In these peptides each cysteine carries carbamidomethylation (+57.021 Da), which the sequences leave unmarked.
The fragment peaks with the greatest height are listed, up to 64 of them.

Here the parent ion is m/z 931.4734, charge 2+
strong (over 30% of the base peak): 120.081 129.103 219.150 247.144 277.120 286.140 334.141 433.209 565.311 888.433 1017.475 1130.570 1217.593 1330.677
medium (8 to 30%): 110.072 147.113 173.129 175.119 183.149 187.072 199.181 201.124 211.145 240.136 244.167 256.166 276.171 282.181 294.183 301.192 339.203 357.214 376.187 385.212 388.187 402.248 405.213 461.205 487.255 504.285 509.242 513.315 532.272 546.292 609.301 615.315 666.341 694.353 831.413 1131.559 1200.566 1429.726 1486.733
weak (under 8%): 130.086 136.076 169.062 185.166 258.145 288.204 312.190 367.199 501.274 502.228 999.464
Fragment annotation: y1 175.12, y2 288.20, y3 402.25, y4 565.31, y5 694.35, y6 831.41, y7 888.43, y8 1017.48, y8++ 509.24, y9 1130.57, y10 1217.59, y10++ 609.30, y11 1330.68, b2 247.14, b3 376.19, b4 433.21, b5 532.27, y8-H2O 999.46, y10-NH3 1200.57, a2 219.15, a4 405.21, a5 504.29, internal EG-H2O 169.06, internal IS-CO 173.13, internal EG 187.07, internal IS 201.12, internal FE 277.12, internal EGV 286.14, internal FEG 334.14, internal GVIS 357.21, imm(H) 110.07, imm(F) 120.08, imm(Y) 136.08
Top hit: VFEGVISIEGHEYNLR, probability 0.99
Calculated mass: 1860.9370 Da
Matched intensity: 72%
Bond coverage: 14 of 15
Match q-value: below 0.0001
Species: Neurospora crassa
Order taken from the database: V1-F2

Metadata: Sample: Neurospora crassa. Recorded for this sample: strain: FGSC 2489; genotype: wild type; medium: Vogel's salts, pre-grown on 2% sucrose; treatment: cellobiose; dose: 0.5%; time: 2 minute. Proteins were subjected to digestion with trypsin. Spectrometer: Q Exactive.